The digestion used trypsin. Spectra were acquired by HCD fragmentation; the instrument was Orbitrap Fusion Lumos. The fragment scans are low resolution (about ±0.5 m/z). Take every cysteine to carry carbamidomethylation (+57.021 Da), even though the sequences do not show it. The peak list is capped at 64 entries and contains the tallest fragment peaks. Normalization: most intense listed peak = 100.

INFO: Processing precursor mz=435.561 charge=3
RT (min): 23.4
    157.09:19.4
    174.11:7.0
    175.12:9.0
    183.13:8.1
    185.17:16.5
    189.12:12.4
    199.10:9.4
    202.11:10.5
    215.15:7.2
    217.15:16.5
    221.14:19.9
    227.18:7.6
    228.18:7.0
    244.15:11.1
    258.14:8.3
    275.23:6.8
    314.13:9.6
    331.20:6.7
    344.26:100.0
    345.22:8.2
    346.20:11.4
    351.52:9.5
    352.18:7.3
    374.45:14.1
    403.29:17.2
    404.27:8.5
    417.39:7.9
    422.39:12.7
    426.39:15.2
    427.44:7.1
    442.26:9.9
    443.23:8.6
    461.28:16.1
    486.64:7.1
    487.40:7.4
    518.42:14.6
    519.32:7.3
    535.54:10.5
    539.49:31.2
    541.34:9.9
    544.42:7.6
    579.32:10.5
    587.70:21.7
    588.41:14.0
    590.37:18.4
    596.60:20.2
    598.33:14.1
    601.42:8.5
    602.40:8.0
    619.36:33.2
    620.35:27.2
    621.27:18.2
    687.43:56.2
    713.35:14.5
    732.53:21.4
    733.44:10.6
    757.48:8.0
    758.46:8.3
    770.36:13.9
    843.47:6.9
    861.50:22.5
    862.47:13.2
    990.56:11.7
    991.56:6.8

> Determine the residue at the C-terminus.
It is lysine (K).

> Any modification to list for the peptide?
Nope.

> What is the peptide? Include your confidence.
1. INSEELTDKQK	confident

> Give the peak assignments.
228.18 = b2 | 258.14 = y2-NH3 | 275.23 = y2 | 331.20 = y8^3+ | 403.29 = y3 | 422.39 = y7-H2O^2+ | 518.42 = y4 | 539.49 = y9^2+ | 596.60 = y10^2+ | 619.36 = y5 | 732.53 = y6 | 733.44 = y6 13C | 843.47 = y7-H2O | 861.50 = y7 | 862.47 = y7 13C | 990.56 = y8 | 991.56 = y8 13C